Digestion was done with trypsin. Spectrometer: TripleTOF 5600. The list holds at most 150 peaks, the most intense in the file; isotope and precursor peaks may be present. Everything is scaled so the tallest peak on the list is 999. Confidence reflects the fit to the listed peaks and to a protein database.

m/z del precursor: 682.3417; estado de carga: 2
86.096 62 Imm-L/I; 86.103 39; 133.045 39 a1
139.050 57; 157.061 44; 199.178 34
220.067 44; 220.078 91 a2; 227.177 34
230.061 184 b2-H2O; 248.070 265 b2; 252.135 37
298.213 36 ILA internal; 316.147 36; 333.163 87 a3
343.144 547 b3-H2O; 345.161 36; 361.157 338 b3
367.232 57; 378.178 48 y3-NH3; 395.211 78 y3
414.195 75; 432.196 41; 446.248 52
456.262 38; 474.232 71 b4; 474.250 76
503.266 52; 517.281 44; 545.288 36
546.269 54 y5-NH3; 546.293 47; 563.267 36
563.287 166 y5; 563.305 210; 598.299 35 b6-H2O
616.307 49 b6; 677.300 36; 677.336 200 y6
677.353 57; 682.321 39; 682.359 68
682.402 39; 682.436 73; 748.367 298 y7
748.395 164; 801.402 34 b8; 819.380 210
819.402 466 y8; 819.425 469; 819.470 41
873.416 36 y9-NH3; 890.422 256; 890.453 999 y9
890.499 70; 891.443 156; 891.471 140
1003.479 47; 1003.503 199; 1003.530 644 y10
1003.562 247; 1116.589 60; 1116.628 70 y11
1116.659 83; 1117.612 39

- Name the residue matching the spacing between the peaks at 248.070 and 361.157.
  Between the peaks lies a gap of 113.087, matching leucine or isoleucine (L/I), for which the residue mass is 113.084.

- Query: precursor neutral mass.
  1362.669 Da; that is (m/z − 1.00728) times 2.

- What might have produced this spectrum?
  {"C(cam)SILAAANPAYGR": "high, 99%"}

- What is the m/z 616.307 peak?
  The ion observed at m/z 616.307 is b6. It represents the first 6 residues (CSILAA), charge 1+.

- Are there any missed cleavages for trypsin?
  No, none.

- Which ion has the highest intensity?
  The identity of the m/z 890.453 peak is y9: the last 9 residues (AAANPAYGR), charge 1+.